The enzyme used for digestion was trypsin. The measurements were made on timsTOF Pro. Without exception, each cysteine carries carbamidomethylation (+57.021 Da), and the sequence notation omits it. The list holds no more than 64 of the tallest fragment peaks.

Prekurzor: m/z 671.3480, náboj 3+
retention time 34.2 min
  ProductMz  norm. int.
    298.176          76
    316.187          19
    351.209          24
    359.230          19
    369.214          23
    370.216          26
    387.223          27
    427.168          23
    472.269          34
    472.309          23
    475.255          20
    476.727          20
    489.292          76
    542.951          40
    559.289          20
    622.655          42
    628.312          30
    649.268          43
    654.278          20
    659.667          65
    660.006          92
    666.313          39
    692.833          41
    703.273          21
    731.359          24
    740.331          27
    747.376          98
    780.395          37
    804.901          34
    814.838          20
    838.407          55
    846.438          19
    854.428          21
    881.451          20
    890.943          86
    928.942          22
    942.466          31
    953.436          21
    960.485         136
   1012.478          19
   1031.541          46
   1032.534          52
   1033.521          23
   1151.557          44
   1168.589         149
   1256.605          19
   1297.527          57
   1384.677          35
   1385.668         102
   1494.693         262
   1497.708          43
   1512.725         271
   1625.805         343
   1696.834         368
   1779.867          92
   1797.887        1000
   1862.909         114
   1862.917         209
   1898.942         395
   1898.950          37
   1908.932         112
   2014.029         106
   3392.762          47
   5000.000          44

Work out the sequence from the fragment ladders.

In neutral form, the 3+ precursor at m/z 671.3480 has a mass of 2011.022 Da.

y series | from C-terminus | start H2O + H+ (19.018):
y? 489.292: +470.274 = a gap, left open
y? 747.376: +258.084 = a gap consistent with E + E
y? 846.438: +99.062 = V
y? 960.485: +114.047 = N
y? 1031.541: +71.056 = A
y? 1168.589: +137.048 = H
y? 1384.677: +216.088 = maybe D + T, or E + S; order not shown
y? 1512.725: +128.048 = Q
y? 1625.805: +113.080 = L/I
y? 1696.834: +71.029 = A
y? 1797.887: +101.053 = T
y? 1898.942: +101.055 = T
Last y -> MH+ (whole peptide): 113.09 = L/I

b-ion ladder, read starting at the N-terminus, from a single proton (1.007):
b? 316.187: +315.180 = a gap, left open
b? 387.223: +71.036 = A

Reading, N- to C-terminus: LTTALQ[216.088]HANV[258.084][470.274] (unresolved stretches are given as masses). Leu and Ile weigh the same, so both are written L.

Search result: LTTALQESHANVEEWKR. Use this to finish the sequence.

Gap 216.088 -> ES (216.075)
Gap 258.084 -> EE (258.085)
Gap 470.274 -> WKR (470.275)
Total: 2011.012 Da calculated, 2011.022 Da from the precursor.

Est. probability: 99%
Marked peaks:
y15	1797.887
y16	1898.942
y14	1696.834
y13	1625.805
y12	1512.725
y12-18	1494.693
y9	1168.589
y7	960.485
y5	747.376
y15-18	1779.867
y15-17^2	890.943
b3-18	298.176
y3	489.292
y8	1031.541
y9-17	1151.557
y11^2	692.833
y11	1384.677
y3-17	472.269
y13-17^2	804.901
y7-18	942.466
y10^2	628.312
b4	387.223
b4-18	369.214
b3	316.187
a4	359.230
y6	846.438